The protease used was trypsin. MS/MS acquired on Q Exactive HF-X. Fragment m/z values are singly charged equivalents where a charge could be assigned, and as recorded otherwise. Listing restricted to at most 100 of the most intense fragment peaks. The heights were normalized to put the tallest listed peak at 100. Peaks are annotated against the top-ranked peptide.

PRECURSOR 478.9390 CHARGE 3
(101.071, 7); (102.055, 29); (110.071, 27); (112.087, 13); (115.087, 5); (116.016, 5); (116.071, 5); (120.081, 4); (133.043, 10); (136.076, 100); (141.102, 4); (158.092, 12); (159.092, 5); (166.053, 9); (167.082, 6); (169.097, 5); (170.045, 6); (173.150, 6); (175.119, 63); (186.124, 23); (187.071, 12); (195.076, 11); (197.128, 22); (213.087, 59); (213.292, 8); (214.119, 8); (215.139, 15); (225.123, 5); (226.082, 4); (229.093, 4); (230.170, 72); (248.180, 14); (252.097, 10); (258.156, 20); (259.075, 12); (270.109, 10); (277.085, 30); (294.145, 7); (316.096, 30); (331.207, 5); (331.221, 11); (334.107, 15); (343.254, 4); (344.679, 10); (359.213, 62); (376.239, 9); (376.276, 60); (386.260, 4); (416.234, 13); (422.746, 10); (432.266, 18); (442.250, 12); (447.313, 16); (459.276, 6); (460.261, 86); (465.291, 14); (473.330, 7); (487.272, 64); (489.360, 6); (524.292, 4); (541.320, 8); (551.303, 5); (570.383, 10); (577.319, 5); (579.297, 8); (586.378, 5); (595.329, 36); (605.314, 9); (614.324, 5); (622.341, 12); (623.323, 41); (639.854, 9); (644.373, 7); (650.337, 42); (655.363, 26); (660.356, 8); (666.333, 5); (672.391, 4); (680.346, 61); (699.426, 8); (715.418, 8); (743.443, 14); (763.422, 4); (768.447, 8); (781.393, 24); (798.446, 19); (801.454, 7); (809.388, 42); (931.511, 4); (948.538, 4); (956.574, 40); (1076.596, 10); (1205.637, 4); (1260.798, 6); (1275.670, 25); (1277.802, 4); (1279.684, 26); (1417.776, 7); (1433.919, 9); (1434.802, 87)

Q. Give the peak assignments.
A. 175.119 (y1 +R); 331.221 (y2 +R); 672.391 (y5 +NNL); 948.538 (y7 +YI); 1076.596 (y8 +Q); 359.213 (b1 +[TMT6plex]-E); 487.272 (b2 +Q); 650.337 (b3 +Y); 763.422 (b4 +I); 158.092 (y1-NH3); 541.320 (y4-NH3); 655.363 (y5-NH3); 768.447 (y6-NH3); 931.511 (y7-NH3); 459.276 (a2); 622.341 (a3); 1434.802 (parent); 101.071 (imm. Q); 102.055 (imm. E); 112.087 (imm. R-NH3); 136.076 (imm. Y); 230.170 (whole tag)

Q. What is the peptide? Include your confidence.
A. [TMT6plex]-EQYINNLRR
Probability: 0.99

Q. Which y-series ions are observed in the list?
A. y1, y2, y5, y7 and y8.

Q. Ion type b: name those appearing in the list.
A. b1, b2, b3 and b4.

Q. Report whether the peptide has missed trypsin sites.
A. Number missed: 1, directly after R8.

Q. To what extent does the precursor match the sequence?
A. Computed m/z 478.9387, giving +0.7 ppm error.